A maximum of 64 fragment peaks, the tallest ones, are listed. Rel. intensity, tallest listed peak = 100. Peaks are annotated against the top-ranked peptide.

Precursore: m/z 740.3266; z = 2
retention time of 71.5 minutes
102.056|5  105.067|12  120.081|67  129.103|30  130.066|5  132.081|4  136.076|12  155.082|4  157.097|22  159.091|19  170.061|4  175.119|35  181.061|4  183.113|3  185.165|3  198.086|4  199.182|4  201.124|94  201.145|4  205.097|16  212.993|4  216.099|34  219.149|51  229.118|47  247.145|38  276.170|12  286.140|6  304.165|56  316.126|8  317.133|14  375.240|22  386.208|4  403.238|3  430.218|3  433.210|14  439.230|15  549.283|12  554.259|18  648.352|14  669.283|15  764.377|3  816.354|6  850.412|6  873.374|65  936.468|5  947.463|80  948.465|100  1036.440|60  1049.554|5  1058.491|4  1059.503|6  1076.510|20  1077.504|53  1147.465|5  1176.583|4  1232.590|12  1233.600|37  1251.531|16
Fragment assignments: [(201.124, "a2"), (120.081, "Imm-F"), (873.374, "y7"), (1036.440, "y8"), (229.118, "b2"), (175.119, "y1"), (554.259, "y4"), (1251.531, "y10"), (439.230, "y3"), (669.283, "y5"), (276.170, "y2"), (136.076, "Imm-Y"), (816.354, "y6"), (1147.465, "y9-NH3")]
Putative peptide: DLSQYGFDDYTR (confident, 99%)
PTMs: none
Intensity explained: 38%
Measured neutral mass: 1478.639 Da
Stretches of unproven order: D1-L2, S3-Q4
Probable second peptide in the scan: VFGVEPSDVTAAMR (2+), giving b2 247.145, b3 304.165, b4 403.238, y5 549.283, y6 648.352, y8 850.412, y9 947.463, y10 1076.510, y12 1232.590

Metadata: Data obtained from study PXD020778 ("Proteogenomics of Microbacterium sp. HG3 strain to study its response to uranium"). Material from Microbacterium sp. was analysed. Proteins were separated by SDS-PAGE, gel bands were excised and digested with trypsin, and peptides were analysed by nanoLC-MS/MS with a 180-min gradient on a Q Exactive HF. Conditions of this sample: strain: HG3. Digestion protease: trypsin. Instrument = Q Exactive HF.